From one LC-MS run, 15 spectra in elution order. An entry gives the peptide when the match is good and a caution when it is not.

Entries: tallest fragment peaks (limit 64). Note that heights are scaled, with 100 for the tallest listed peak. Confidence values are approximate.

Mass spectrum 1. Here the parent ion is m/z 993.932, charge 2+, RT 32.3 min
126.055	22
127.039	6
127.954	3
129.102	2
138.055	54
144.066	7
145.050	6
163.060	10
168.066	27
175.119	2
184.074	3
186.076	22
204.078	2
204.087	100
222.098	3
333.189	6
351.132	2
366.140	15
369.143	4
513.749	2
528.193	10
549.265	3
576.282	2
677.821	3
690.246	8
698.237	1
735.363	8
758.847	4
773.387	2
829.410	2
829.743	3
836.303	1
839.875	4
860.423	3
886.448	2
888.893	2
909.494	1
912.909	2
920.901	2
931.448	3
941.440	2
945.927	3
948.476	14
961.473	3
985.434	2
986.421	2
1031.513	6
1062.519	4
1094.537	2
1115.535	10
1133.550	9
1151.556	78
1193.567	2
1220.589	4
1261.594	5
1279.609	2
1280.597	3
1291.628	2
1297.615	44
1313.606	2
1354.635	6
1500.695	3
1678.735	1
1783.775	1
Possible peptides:
1) N[+1038.3751]VSVTDTGR, probability 90%
PTMs: an N-glycan of composition HexNAc2Hex3Fuc1 on N1 | Monoisotopic mass: 1985.8424 Da | Backbone bonds with an ion: 4 of 8 | Measured neutral mass: 1985.849 Da | Order not fixed by the main ion series: N1-V2, S3-V4, T5-D6, T7-G8
Annotation:
138.055  HexNAc fragment
144.066  HexNAc fragment
168.066  HexNAc-2H2O
175.119  y1
186.076  HexNAc-H2O
204.087  HexNAc
333.189  y3
366.140  HexHexNAc
528.193  Hex2HexNAc
549.265  y5
576.282  Y1^2+
677.821  Y2^2+
735.363  y7
758.847  Y3^2+
839.875  Y4^2+
920.901  Y5^2+
948.476  Y0
1151.556  Y1
1297.615  Y1+Fuc
1354.635  Y2
1500.695  Y2+Fuc
1678.735  Y4

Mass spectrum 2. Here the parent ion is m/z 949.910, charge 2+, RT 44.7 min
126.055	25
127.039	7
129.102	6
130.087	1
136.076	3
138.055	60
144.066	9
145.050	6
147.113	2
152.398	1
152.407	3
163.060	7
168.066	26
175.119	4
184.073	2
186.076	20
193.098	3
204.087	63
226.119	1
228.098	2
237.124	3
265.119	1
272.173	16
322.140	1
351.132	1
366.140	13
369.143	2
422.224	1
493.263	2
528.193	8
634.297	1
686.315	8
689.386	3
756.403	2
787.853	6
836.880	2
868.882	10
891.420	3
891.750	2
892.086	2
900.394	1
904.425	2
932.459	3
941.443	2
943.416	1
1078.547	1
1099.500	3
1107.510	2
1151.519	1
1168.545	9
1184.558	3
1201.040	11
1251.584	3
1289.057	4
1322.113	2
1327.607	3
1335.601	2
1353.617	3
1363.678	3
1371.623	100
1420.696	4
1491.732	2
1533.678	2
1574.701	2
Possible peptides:
1) TYGVN[+730.2644]C[+57.0215]TTPR, probability 90%
PTMs: an N-glycan of composition HexNAc2Hex2 on N5 and carbamidomethylation on C6 | Monoisotopic mass: 1897.7987 Da | Backbone bonds with an ion: 5 of 9 | Measured neutral mass: 1897.805 Da | Order not fixed by the main ion series: T1-Y2, V4-N5, C6-T8
Annotation:
136.076  immonium Y
138.055  HexNAc fragment
144.066  HexNAc fragment
168.066  HexNAc-2H2O
175.119  y1
186.076  HexNAc-H2O
204.087  HexNAc
237.124  a2
265.119  b2
272.173  y2
322.140  b3
366.140  HexHexNAc
528.193  Hex2HexNAc
634.297  y5
686.315  Y1^2+
787.853  Y2^2+
868.882  Y3^2+
904.425  y8
1168.545  Y0
1371.623  Y1
1574.701  Y2

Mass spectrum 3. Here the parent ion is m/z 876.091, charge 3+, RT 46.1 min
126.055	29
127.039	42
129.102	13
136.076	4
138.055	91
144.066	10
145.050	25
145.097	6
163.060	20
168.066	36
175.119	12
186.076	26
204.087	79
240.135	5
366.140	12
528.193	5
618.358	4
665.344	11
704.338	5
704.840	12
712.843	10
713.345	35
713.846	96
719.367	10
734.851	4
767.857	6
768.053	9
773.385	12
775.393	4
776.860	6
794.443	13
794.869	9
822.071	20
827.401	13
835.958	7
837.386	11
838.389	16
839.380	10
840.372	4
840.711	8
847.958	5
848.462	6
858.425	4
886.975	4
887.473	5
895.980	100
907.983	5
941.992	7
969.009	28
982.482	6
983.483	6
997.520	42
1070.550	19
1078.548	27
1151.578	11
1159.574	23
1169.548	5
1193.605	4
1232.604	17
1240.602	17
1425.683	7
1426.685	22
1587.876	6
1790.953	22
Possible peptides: no confident match
Measured neutral mass: 2625.251 Da

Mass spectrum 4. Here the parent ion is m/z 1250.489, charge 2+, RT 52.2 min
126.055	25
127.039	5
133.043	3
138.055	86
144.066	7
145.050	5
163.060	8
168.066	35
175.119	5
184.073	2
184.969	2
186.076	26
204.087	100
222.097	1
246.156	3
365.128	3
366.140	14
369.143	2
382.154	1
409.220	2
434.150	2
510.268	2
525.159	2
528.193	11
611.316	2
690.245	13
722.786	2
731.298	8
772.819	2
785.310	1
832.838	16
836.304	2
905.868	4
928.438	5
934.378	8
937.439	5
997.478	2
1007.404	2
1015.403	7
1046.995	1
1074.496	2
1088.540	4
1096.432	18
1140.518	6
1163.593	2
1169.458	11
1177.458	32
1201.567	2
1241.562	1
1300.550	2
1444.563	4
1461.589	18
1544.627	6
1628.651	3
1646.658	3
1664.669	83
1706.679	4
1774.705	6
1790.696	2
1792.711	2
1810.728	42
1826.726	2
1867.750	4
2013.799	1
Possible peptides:
1) FGC[+57.0215]C[+57.0215]PDN[+1038.3751]TTYAR, probability 90%
PTMs: carbamidomethylation on C3, carbamidomethylation on C4 and an N-glycan of composition HexNAc2Hex3Fuc1 on N7 | Monoisotopic mass: 2498.9564 Da | Backbone bonds with an ion: 7 of 11 | Measured neutral mass: 2498.963 Da | Order not fixed by the main ion series: F1-C3, P5-N7
Annotation:
133.043  immonium C(cam)
138.055  HexNAc fragment
144.066  HexNAc fragment
168.066  HexNAc-2H2O
175.119  y1
186.076  HexNAc-H2O
204.087  HexNAc
246.156  y2
365.128  b3
366.140  HexHexNAc
409.220  y3
510.268  y4
525.159  b4
528.193  Hex2HexNAc
611.316  y5
731.298  Y0^2+
832.838  Y1^2+
905.868  Y1+Fuc^2+
934.378  Y2^2+
937.439  y8
1007.404  Y2+Fuc^2+
1015.403  Y3^2+
1096.432  Y4^2+
1177.458  Y5^2+
1461.589  Y0
1664.669  Y1
1810.728  Y1+Fuc
1867.750  Y2
2013.799  Y2+Fuc

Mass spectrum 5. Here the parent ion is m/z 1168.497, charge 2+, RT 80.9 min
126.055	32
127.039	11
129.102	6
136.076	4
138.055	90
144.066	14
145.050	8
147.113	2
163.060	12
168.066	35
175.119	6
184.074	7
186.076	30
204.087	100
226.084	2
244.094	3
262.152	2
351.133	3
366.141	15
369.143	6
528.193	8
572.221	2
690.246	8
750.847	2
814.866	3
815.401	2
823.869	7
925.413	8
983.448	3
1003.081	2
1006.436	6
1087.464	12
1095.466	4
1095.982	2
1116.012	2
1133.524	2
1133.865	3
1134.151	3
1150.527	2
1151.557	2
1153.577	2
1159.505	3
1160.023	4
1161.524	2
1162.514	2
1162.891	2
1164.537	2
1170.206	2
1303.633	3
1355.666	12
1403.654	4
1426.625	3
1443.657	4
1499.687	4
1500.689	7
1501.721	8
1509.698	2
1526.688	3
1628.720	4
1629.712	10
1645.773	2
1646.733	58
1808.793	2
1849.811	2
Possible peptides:
1) QDSYAVNFNETR with an N-glycan of about 892 Da, composition not settled, probability 90%
Measured neutral mass: 2334.979 Da
Annotation:
136.076  immonium Y
138.055  HexNAc fragment
144.066  HexNAc fragment
168.066  HexNAc-2H2O
175.119  y1
186.076  HexNAc-H2O
204.087  HexNAc
226.084  b2-18
244.094  b2
366.141  HexHexNAc
528.193  Hex2HexNAc
823.869  Y1^2+
925.413  b8
1006.436  Y3^2+
1087.464  Y4^2+
1443.657  Y0
1646.733  Y1
1849.811  Y2

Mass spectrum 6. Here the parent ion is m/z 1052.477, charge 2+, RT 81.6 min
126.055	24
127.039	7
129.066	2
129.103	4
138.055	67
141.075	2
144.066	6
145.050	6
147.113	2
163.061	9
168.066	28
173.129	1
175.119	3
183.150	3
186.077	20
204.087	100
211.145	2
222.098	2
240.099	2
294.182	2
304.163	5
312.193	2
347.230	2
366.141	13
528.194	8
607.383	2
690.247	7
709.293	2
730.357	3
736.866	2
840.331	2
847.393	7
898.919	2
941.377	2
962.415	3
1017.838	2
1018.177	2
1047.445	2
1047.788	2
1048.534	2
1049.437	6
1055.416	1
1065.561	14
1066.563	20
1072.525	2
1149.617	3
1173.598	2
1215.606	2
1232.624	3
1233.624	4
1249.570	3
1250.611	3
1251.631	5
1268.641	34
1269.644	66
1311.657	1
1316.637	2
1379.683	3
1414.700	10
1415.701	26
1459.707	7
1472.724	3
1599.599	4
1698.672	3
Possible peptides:
1) NNTEFLTVK, glycosylated (about 1038 Da of glycan, composition uncertain), probability 90%
Measured neutral mass: 2102.939 Da
Annotation:
129.103  y1-18
138.055  HexNAc fragment
144.066  HexNAc fragment
147.113  y1
168.066  HexNAc-2H2O
186.077  HexNAc-H2O
204.087  HexNAc
347.230  y3
366.141  HexHexNAc
528.194  Hex2HexNAc
607.383  y5
1065.561  Y0
1268.641  Y1
1414.700  Y1+Fuc

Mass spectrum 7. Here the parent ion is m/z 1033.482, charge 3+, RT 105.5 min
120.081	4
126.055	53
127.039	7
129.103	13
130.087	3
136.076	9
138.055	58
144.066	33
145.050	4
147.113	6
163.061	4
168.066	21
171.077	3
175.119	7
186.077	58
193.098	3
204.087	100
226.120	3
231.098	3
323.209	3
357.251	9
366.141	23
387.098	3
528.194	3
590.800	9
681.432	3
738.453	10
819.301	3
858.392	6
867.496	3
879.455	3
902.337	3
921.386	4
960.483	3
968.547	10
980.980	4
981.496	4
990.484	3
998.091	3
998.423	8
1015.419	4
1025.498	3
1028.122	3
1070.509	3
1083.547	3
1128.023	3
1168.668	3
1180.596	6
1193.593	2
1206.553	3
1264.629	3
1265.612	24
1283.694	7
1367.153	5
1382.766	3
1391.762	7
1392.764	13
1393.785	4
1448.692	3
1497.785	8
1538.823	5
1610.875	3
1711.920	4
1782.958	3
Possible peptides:
1) SDDAETEATLDVDTVTEGPVQPIK + O-linked sugar of composition HexNAc2Hex1 (+568.212 Da) (site open), probability 90%
Measured neutral mass: 3097.424 Da
Annotation:
129.103  y1-18
130.087  y1-17
138.055  HexNAc fragment
144.066  HexNAc fragment
147.113  y1
168.066  HexNAc-2H2O
186.077  HexNAc-H2O
204.087  HexNAc
226.120  internal QP
231.098  internal ET
357.251  y3
366.141  HexHexNAc
681.432  y6
738.453  y7
819.301  b8
867.496  y8
902.337  b9-18
968.547  y9
1015.419  b10-18
1168.668  y11
1265.612  Y0^2+
1283.694  y12
1367.153  Y1^2+
1382.766  y13
1497.785  y14
1610.875  y15
1711.920  y16
1782.958  y17

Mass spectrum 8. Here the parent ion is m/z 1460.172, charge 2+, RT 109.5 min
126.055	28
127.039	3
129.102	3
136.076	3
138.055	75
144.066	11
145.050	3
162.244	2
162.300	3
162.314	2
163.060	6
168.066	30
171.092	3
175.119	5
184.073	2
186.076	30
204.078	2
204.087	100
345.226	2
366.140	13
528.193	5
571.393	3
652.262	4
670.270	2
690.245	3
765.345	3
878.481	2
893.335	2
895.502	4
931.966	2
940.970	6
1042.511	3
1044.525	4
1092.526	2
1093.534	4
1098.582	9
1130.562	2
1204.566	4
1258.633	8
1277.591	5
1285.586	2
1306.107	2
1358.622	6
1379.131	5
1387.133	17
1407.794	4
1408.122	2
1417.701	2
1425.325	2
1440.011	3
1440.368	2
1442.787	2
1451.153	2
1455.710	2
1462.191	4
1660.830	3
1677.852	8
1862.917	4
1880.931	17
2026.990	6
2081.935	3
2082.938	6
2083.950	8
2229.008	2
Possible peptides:
1) EFYETIPHLTSVNK, glycosylated (about 1241 Da of glycan, composition uncertain), probability 90%
Measured neutral mass: 2918.329 Da
Annotation:
129.102  y1-18
136.076  immonium Y
138.055  HexNAc fragment
144.066  HexNAc fragment
168.066  HexNAc-2H2O
186.076  HexNAc-H2O
204.087  HexNAc
366.140  HexHexNAc
528.193  Hex2HexNAc
652.262  b5-18
670.270  b5
765.345  b6-18
878.481  y8-17
895.502  y8
940.970  Y1^2+
1042.511  Y2^2+
1130.562  b9
1204.566  Y4^2+
1285.586  Y5^2+
1417.701  b12
1677.852  Y0
1880.931  Y1
2026.990  Y1+Fuc

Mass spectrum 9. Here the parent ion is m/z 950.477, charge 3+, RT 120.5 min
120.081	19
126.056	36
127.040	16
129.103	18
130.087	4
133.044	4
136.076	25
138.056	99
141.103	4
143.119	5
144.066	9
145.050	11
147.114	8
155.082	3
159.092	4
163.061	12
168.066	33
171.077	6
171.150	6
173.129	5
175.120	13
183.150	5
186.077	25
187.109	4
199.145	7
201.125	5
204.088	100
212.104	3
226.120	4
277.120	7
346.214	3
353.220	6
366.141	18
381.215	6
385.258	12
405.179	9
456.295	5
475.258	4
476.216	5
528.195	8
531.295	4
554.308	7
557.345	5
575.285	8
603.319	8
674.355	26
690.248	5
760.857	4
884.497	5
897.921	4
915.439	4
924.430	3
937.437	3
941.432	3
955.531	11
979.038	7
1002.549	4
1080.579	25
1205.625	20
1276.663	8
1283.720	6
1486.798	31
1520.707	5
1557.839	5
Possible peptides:
1) VVFEQAPIAPANYTAPIR plus an N-glycan near 892 Da; its composition is open, probability 90%
Measured neutral mass: 2848.409 Da
Annotation:
120.081  immonium F
136.076  immonium Y
138.056  HexNAc fragment
144.066  HexNAc fragment
168.066  HexNAc-2H2O
171.150  a2
175.120  y1
186.077  HexNAc-H2O
199.145  b2
204.088  HexNAc
277.120  internal FE
346.214  b3
353.220  internal APIA
366.141  HexHexNAc
385.258  y3
405.179  internal FEQ
456.295  y4
475.258  b4
476.216  internal FEQA
528.195  Hex2HexNAc
557.345  y5
603.319  b5
674.355  b6
884.497  b8
955.531  b9
979.038  Y0^2+
1002.549  y9
1080.579  Y1^2+
1283.720  y12

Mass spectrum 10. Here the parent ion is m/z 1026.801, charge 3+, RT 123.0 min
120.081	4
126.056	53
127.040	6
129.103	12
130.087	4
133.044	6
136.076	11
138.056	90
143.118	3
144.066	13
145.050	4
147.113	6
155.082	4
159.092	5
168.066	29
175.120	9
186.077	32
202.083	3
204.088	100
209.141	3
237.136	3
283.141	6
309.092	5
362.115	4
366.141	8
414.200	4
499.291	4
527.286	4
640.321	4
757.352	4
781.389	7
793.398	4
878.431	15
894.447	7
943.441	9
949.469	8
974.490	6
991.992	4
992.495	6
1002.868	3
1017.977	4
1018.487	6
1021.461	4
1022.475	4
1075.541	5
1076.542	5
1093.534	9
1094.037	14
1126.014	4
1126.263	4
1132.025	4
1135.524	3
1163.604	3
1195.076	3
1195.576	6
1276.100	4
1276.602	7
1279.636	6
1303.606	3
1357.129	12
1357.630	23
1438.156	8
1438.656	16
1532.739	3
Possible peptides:
1) DKDLSN[+1095.3966]FTLAPEDLNYK, probability 90%
PTMs: an N-glycan of composition HexNAc3Hex3 on N6 | Monoisotopic mass: 3077.3599 Da | Backbone bonds with an ion: 4 of 16 | Measured neutral mass: 3077.381 Da | Order not fixed by the main ion series: D1-F7, T8-L9, P11-Y16
Annotation:
120.081  immonium F
129.103  y1-18
130.087  y1-17
136.076  immonium Y
138.056  HexNAc fragment
144.066  HexNAc fragment
147.113  y1
168.066  HexNAc-2H2O
186.077  HexNAc-H2O
202.083  internal SN
204.088  HexNAc
366.141  HexHexNAc
878.431  y7
949.469  y8
991.992  Y0^2+
992.495  Y0^2+ 13C
1093.534  Y1^2+
1094.037  Y1^2+ 13C
1163.604  y10
1195.076  Y2^2+
1195.576  Y2^2+ 13C
1276.100  Y3^2+
1276.602  Y3^2+ 13C
1357.129  Y4^2+
1357.630  Y4^2+ 13C
1438.156  Y5^2+
1438.656  Y5^2+ 13C

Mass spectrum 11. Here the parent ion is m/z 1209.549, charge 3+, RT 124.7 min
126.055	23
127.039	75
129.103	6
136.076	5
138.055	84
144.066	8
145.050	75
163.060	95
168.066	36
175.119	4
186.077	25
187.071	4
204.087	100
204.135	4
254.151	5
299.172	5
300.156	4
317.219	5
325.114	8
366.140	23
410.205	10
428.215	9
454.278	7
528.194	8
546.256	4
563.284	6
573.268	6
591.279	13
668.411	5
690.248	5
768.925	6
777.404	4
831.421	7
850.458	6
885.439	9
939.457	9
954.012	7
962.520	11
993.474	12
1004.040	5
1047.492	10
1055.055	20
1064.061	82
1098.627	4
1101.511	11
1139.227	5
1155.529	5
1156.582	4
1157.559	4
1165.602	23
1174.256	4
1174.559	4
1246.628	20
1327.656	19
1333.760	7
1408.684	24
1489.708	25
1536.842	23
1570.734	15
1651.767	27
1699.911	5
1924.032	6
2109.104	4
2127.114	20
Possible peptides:
1) EGIQYPNQVN[+1702.5813]LTLHLGK, probability 90%
PTMs: an N-glycan of composition HexNAc2Hex8 on N10 | Monoisotopic mass: 3625.6027 Da | Backbone bonds with an ion: 8 of 16 | Measured neutral mass: 3625.625 Da | Order not fixed by the main ion series: E1-G2, P6-L11, T12-L13, G16-K17
Annotation:
129.103  y1-18
136.076  immonium Y
138.055  HexNAc fragment
144.066  HexNAc fragment
168.066  HexNAc-2H2O
186.077  HexNAc-H2O
187.071  b2
204.087  HexNAc
204.135  y2
299.172  internal GIQ
300.156  b3
317.219  y3
366.140  HexHexNAc
410.205  b4-18
428.215  b4
454.278  y4
528.194  Hex2HexNAc
563.284  a5
573.268  b5-18
591.279  b5
668.411  y6
777.404  Y2^3+
831.421  Y3^3+
885.439  Y4^3+
939.457  Y5^3+
962.520  Y0^2+
1064.061  Y1^2+
1165.602  Y2^2+
1246.628  Y3^2+
1327.656  Y4^2+
1333.760  y12
1408.684  Y5^2+
1924.032  Y0
2127.114  Y1

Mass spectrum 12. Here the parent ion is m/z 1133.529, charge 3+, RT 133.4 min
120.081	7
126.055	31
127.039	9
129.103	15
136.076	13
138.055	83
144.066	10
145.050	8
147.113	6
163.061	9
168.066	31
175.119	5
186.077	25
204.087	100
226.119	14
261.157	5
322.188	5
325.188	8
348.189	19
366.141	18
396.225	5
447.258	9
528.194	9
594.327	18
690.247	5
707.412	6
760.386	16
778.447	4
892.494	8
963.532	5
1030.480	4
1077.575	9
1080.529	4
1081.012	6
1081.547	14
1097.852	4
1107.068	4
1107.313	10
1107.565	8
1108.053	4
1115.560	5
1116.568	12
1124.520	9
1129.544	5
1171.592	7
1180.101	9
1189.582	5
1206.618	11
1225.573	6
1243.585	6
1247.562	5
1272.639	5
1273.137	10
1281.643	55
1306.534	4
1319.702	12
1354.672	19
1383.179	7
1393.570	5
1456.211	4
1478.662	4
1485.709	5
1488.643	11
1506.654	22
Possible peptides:
1) ALHSN[+1038.3751]STETVLENANAIFVSNK via the M+1 peak, probability 90%
PTMs: an N-glycan of composition HexNAc2Hex3Fuc1 on N5 | Monoisotopic mass: 3396.5567 Da | Backbone bonds with an ion: 13 of 21 | Measured neutral mass: 3397.565 Da (M+1 peak) | Order not fixed by the main ion series: A1-H3, S4-V10
Annotation:
120.081  immonium F
129.103  y1-18
138.055  HexNAc fragment
144.066  HexNAc fragment
147.113  y1
168.066  HexNAc-2H2O
186.077  HexNAc-H2O
204.087  HexNAc
261.157  y2
322.188  b3
348.189  y3
366.141  HexHexNAc
447.258  y4
528.194  Hex2HexNAc
594.327  y5
707.412  y6
778.447  y7
892.494  y8
963.532  y9
1077.575  y10
1180.101  Y0^2+
1189.582  y11-17
1206.618  y11
1281.643  Y1^2+
1319.702  y12
1354.672  Y1+Fuc^2+
1383.179  Y2^2+
1456.211  Y2+Fuc^2+

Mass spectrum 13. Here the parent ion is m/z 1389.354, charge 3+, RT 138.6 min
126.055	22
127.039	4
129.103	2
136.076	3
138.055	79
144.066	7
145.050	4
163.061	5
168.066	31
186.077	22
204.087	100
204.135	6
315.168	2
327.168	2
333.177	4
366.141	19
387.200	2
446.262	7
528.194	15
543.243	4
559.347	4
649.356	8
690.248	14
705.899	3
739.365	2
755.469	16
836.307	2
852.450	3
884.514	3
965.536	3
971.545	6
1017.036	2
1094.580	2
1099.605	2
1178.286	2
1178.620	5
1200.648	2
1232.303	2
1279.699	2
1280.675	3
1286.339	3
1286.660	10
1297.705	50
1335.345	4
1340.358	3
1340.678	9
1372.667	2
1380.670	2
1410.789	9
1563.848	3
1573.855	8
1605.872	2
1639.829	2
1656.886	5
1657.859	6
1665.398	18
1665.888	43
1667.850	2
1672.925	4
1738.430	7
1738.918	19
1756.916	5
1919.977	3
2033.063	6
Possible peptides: unassigned
Measured neutral mass: 4165.040 Da

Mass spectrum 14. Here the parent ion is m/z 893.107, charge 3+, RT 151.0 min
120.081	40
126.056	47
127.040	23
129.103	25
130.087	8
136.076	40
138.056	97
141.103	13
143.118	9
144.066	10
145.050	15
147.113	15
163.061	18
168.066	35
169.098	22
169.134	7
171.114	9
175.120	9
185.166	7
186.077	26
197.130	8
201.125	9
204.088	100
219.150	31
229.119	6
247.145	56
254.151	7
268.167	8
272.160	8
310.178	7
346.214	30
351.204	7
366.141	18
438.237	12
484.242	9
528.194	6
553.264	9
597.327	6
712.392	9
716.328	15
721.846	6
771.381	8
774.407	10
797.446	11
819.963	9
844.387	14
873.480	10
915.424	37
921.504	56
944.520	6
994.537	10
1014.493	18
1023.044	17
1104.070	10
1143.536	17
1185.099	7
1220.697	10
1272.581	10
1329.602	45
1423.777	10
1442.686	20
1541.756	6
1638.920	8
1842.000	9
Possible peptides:
1) LGTFPLNVTVISYSK carrying about 1038 Da of N-glycan of unsettled composition, probability 90%
Measured neutral mass: 2676.299 Da
Annotation:
120.081  immonium F
129.103  y1-18
130.087  y1-17
136.076  immonium Y
138.056  HexNAc fragment
143.118  a2
144.066  HexNAc fragment
147.113  y1
168.066  HexNAc-2H2O
171.114  b2
186.077  HexNAc-H2O
201.125  internal VT
204.088  HexNAc
254.151  b3-18
272.160  b3
366.141  HexHexNAc
484.242  y4
528.194  Hex2HexNAc
597.327  y5
797.446  y7
819.963  Y0^2+
921.504  Y1^2+
994.537  Y1+Fuc^2+
1023.044  Y2^2+
1104.070  Y3^2+
1185.099  Y4^2+
1220.697  y11
1638.920  Y0
1842.000  Y1

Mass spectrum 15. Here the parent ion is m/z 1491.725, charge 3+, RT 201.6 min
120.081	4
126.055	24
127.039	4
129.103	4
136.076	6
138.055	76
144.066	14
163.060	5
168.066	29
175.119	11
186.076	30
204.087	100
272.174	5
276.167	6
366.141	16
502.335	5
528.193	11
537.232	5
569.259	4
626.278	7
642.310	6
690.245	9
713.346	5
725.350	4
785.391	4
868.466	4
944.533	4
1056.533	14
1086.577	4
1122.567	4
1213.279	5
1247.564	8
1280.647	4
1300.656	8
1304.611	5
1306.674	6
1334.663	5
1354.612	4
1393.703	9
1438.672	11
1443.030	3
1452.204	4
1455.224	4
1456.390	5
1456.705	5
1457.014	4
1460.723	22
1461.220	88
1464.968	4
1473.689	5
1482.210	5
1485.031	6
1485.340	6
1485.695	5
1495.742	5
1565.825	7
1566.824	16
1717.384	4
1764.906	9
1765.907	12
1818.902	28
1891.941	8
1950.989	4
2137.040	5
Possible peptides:
1) LLHNLNYGMPFPIDQDLYVSPTFQDLLNR carrying about 1038 Da of N-glycan of unsettled composition, taking the precursor as the M+1 isotope peak, probability 90%
Measured neutral mass: 4472.153 Da
Annotation:
120.081  immonium F
136.076  immonium Y
138.055  HexNAc fragment
144.066  HexNAc fragment
168.066  HexNAc-2H2O
175.119  y1
186.076  HexNAc-H2O
204.087  HexNAc
366.141  HexHexNAc
528.193  Hex2HexNAc
569.259  internal PIDQD
642.310  b11-17^2+
868.466  b7
1056.533  b9
1122.567  b19^2+
1280.647  Y2^3+
1300.656  b11
1334.663  Y3^3+
1393.703  b24-18^2+
1565.825  y13
1717.384  Y0^2+
1818.902  Y1^2+
1891.941  Y1+Fuc^2+

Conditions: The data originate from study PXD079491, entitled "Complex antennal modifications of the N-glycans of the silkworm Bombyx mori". In terms of species, the sample is from Bombyx mori. Conditions of this sample: extract: HILIC glycopeptide enrichment, trypsin in-solution digest. Digested with trypsin. Peptides were fragmented with HCD and the spectra were recorded on Q Exactive HF.